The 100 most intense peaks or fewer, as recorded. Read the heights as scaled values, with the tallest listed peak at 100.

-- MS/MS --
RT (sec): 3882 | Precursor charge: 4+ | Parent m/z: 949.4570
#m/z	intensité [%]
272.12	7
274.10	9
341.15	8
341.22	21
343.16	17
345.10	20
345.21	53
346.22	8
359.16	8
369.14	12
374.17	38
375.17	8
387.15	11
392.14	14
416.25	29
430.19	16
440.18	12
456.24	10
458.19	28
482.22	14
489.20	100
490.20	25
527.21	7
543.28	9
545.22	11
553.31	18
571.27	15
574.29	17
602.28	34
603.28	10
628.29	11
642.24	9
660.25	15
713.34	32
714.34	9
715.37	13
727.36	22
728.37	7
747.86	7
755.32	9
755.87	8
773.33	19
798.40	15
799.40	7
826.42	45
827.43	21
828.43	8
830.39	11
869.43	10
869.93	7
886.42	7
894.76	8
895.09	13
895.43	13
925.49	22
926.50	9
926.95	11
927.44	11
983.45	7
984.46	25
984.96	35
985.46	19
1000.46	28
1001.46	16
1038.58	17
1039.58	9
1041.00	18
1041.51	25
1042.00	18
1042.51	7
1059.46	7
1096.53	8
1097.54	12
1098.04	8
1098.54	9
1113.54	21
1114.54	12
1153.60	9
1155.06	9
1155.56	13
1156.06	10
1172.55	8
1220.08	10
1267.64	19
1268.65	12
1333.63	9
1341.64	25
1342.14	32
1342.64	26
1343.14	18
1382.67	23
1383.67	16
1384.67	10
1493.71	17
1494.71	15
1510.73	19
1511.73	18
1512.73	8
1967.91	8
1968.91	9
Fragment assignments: y(3)+ +PTK = 345.21; y(4)+ +A = 416.25; y(5)+ +H = 553.31; y(6)+ +C[Carbamidomethyl] = 713.34; y(7)+ +L = 826.42; y(8)+ +V = 925.49; y(9)+ +L = 1038.58; y(10)+ +D = 1153.60; y(11)+ +N = 1267.64; y(12)+ +D = 1382.67; y(13)+ +Q = 1510.73; y(13)++ = 755.87; y(15)++ +NI = 869.43; y(16)++ +D = 926.95; y(17)+ +D = 1967.91; y(17)++ = 984.46; y(18)++ +I = 1041.00; y(19)++ +L = 1097.54; y(20)++ +D = 1155.06; y(23)++ +PFE = 1341.64; y(23)+++ = 894.76; b(3)+ +NII = 341.22; b(4)+ +D = 456.24; b(5)+ +N[Deamidated] = 571.27; b(6)+ +G = 628.29; b(7)+ +V = 727.36; b(8)+ +A = 798.40; b(10)+ +SD = 1000.46; b(11)+ +I = 1113.54; y(13)-NH3+ = 1493.71; a(5)+ = 543.28; int. N[Deamidated]GV = 272.12; int. ASD = 274.10; int. DNI = 343.16; int. DDN = 345.10; int. PFE = 374.17; int. DN[Deamidated]GV = 387.15; int. FED = 392.14; int. IDDN = 458.19; int. LC[Carbamidomethyl]HA = 482.22; int. PFED = 489.20; int. PFEDL = 602.28; int. PFEDLI = 715.37; y(3)+ isotope = 346.22; int. PFE isotope = 375.17; int. PFED isotope = 490.20; int. PFEDL isotope = 603.28; y(6)+ isotope = 714.34; b(7)+ isotope = 728.37; b(8)+ isotope = 799.40; y(7)+ isotope = 827.43; y(7)+ 2nd isotope = 828.43; y(15)++ isotope = 869.93; y(23)+++ isotope = 895.09; y(23)+++ 2nd isotope = 895.43; y(8)+ isotope = 926.50; y(16)++ isotope = 927.44; y(17)++ isotope = 984.96; y(17)++ 2nd isotope = 985.46; b(10)+ isotope = 1001.46; y(9)+ isotope = 1039.58; y(18)++ isotope = 1041.51; y(18)++ 2nd isotope = 1042.00; y(18)++ 3rd isotope = 1042.51; y(19)++ isotope = 1098.04; y(19)++ 2nd isotope = 1098.54; b(11)+ isotope = 1114.54; y(20)++ isotope = 1155.56; y(20)++ 2nd isotope = 1156.06; y(11)+ isotope = 1268.65; y(23)++ isotope = 1342.14; y(23)++ 2nd isotope = 1342.64; y(23)++ 3rd isotope = 1343.14; y(12)+ isotope = 1383.67; y(12)+ 2nd isotope = 1384.67; y(13)-NH3+ isotope = 1494.71; y(13)+ isotope = 1511.73; y(13)+ 2nd isotope = 1512.73; y(17)+ isotope = 1968.91
Leading candidate: NIIDN[Deamidated]GVASDIPFEDLIDDNIQDNDLVLC[Carbamidomethyl]HAPTK
Conf.: 95%
Error: -0.1 ppm
Matched intensity: 86%
Bond coverage: 25 of 33
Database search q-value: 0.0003
Source protein: Putative outer membrane protein (VSAL_I0165, B6EPC2)
Position in protein: 189-222

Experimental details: The sample originates from Aliivibrio salmonicida LFI1238. Sample conditions: strain: LFI1238; medium: minimal medium with 1% beta-chitin as sole carbon source; time: mid-exponential phase. Enzymatic digestion was performed using trypsin. Spectra were acquired by HCD fragmentation; the instrument was Q Exactive.